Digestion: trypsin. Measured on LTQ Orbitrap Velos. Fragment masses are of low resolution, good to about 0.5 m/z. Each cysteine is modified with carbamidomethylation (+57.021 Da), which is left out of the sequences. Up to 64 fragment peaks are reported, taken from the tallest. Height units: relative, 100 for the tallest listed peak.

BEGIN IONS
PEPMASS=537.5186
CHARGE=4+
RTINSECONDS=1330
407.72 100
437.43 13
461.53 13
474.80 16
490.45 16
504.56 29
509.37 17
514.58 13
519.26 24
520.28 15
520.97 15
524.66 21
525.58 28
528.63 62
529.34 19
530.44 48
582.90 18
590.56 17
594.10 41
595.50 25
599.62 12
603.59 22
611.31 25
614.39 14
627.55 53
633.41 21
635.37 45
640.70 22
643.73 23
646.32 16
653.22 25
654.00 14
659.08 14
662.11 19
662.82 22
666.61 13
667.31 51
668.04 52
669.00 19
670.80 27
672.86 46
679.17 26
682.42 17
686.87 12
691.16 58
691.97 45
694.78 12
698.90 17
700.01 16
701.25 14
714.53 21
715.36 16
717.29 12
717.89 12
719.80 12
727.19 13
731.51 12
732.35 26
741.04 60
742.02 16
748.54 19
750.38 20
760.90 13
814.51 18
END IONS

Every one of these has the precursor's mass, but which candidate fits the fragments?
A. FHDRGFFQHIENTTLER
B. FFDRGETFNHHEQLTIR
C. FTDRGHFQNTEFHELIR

(C)
Series b and y, matched ions: 4 for A, 3 for B and 13 for C.

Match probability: 0.99
Peaks accounted for: 530.44 [y_4], 407.72 [y_6++ +FH], 741.04 [b_12++], 667.31 [y_5 or b_11++], 814.51 [y_6 or y_13++]